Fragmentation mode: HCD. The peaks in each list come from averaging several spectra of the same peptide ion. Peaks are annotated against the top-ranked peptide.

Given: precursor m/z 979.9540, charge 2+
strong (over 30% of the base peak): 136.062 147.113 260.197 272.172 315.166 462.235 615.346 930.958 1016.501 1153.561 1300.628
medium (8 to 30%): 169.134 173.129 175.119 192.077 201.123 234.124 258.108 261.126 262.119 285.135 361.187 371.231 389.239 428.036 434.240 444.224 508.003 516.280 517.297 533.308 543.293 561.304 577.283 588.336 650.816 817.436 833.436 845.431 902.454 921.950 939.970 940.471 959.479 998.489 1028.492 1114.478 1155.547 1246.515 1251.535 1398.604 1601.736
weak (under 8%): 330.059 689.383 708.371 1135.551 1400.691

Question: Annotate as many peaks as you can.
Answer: {"y1+": 147.113, "a2+": 173.129, "b2+": 201.123, "int(NF-CO)": 234.124, "int(QE)": 258.108, "y2+": 260.197, "int(NF)": 262.119, "int(FH)": 285.135, "b3+": 315.166, "int(NFV)": 361.187, "y3-H2O+": 371.231, "y3+": 389.239, "a4+": 434.240, "b4-H2O+": 444.224, "b4+": 462.235, "y4+": 517.297, "a5+": 533.308, "b5-H2O+": 543.293, "b5+": 561.304, "y12-H3PO4++": 577.283, "y5+": 588.336, "y13-H3PO4++": 650.816, "y6+": 689.383, "b6+": 708.371, "a7+": 817.436, "y8+": 833.436, "b7+": 845.431, "b8+": 902.454, "prec-H3PO4++": 930.958, "b9+": 959.479, "y11-H3PO4+": 1016.501, "b10-H3PO4+": 1028.492, "y11+": 1114.478, "y12-H3PO4+": 1153.561, "y12+": 1251.535, "y13-H3PO4+": 1300.628, "y13+": 1398.604, "b16-H3PO4+": 1601.736}

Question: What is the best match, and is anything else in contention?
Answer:
1) SLNFVFHGGS(ph)GSTAQEIK: 95%

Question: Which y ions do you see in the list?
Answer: y1, y2, y3, y4, y5, y6, y8, y11, y12 and y13.

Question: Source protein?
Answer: Fructose-bisphosphate aldolase class 2 (fbaA, P0AB71), residues 259 to 276.

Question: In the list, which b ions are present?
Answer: b2, b3, b4, b5, b6, b7, b8 and b9.